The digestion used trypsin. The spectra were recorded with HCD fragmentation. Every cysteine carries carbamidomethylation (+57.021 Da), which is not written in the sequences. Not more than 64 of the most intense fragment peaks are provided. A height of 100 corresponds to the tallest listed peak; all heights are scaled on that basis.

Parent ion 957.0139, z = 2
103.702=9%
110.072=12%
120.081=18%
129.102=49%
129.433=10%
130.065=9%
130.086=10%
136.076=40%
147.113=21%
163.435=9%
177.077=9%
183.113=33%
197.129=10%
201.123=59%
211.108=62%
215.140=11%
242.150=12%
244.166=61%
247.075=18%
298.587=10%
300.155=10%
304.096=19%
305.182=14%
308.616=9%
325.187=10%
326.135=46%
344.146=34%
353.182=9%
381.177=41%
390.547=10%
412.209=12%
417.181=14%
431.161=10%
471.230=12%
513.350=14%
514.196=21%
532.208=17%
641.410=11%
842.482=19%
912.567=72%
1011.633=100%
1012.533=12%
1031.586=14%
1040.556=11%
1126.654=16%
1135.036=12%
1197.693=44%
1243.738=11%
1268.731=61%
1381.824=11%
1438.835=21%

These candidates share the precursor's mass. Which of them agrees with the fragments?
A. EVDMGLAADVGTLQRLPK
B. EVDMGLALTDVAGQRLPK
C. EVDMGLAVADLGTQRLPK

A: EVDMGLAADVGTLQRLPK.

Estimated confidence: near certain
Identified fragments: 129.102 [y1-H2O] | 130.086 [y1-NH3] | 147.113 [y1] | 197.129 [int(TL-H2O)] | 201.123 [a2] | 211.108 [b2-H2O] | 215.140 [int(TL)] | 242.150 [int(LQ)] | 244.166 [y2] | 247.075 [int(DM)] | 304.096 [int(DMG)] | 326.135 [b3-H2O] | 344.146 [b3] | 417.181 [int(DMGL)] | 513.350 [y4] | 514.196 [b5-H2O] | 532.208 [b5] | 641.410 [y5] | 912.567 [y8] | 1011.633 [y9] | 1126.654 [y10] | 1197.693 [y11] | 1268.731 [y12] | 1381.824 [y13] | 1438.835 [y14]